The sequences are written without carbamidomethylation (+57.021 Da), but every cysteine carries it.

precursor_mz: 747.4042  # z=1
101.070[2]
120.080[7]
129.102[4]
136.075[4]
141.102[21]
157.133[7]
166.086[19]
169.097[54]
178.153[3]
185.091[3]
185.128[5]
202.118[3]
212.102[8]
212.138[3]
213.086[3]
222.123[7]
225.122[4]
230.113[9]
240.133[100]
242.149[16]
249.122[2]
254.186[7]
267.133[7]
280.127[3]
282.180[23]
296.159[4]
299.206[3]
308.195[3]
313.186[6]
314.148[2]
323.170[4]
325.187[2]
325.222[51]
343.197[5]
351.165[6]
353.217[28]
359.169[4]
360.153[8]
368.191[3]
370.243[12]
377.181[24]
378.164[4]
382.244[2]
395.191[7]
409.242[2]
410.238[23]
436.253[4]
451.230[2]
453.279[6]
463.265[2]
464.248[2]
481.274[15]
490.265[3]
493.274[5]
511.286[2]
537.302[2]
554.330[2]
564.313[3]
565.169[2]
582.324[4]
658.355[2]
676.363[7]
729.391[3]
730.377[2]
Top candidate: APAIQTF
Estimated confidence: probable, 90%
Other contenders: none in contention
Mods: none | Chemical formula: C35H54N8O10 | Precursor mass error: +0.8 ppm | Explained intensity: 81% | Bonds covered: 6 of 6 | Measured neutral mass: 746.397 Da
Labelled peaks:
y1 +F	166.086
y2 +T	267.133
y3 +Q	395.191
y6 +PAI	676.363
b2 +AP	169.097
b3 +A	240.133
b4 +I	353.217
b5 +Q	481.274
b6 +T	582.324
y2-H2O	249.122
y3-H2O	377.181
y4-H2O	490.265
y6-H2O	658.355
b5-H2O	463.265
b5-NH3	464.248
b6-H2O	564.313
a2	141.102
a3	212.138
a4	325.222
a5	453.279
a6	554.330
precursor-H2O	729.391
precursor-NH3	730.377
internal AI-CO	157.133
internal AI	185.128
internal QT-CO	202.118
internal QT-H2O	212.102
internal QT	230.113
internal IQ	242.149
internal PAI	282.180
internal AIQ	313.186
internal IQT-H2O	325.187
internal IQT	343.197
internal PAIQ	410.238
internal PAIQT	511.286
imm Q	101.070
imm F	120.080

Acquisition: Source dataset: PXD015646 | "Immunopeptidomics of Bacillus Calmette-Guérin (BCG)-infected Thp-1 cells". Sample conditions: organism: Homo sapiens infected with Mycobacterium bovis BCG; strain: THP-1; material: macrophage-like cells (PMA-differentiated); treatment: infection with BCG-GFP; extract: HLA class I-bound peptides (W6/32 immunoprecipitation); fraction: pooled odd HPLC fractions. The samples were not digested with a protease. The instrument was Orbitrap Fusion Lumos.